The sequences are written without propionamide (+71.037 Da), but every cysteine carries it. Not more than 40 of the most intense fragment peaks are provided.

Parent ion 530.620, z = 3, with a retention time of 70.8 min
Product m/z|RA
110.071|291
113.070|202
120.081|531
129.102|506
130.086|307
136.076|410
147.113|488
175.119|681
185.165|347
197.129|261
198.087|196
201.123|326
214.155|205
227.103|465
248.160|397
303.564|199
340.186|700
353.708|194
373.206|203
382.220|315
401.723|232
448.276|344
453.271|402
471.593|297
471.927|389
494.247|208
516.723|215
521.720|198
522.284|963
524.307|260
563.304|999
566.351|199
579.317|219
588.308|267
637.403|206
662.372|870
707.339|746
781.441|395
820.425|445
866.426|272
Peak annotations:
| m/z | ion |
|---|---|
| 129.10 | y1-H2O |
| 130.09 | y1-NH3 |
| 147.11 | y1 |
| 248.16 | y2 |
| 340.19 | b3 |
| 448.28 | y4 |
| 453.27 | b4 |
| 524.31 | internal PELLA |
| 563.30 | y5 |
| 566.35 | b5 |
| 662.37 | y6 |
| 781.44 | b8 |
| 866.43 | y8 |
Best hit: IPELLASGM[Oxidation]VDSLTK
Chance of being right: 0.99
Modified residues: oxidation on M9 | Theoretical neutral mass: 1588.8382 Da | Cleavages seen: 10 of 14 | Protein: Leukocyte elastase inhibitor (SERPINB1, Q1JPB0) | Location: 143-157 | Observed mass: 1588.838 Da

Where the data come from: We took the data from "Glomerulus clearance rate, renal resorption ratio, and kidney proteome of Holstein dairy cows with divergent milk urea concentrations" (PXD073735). The sample derives from Bos taurus. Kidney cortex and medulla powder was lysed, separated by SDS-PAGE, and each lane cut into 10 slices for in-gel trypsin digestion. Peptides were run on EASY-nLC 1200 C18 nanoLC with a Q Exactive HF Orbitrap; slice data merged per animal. Sample details: strain: German Holstein; material: kidney cortex and medulla; medium: total mixed ration, 15% crude protein. Protease for the digest: trypsin. The spectra were recorded on Q Exactive HF.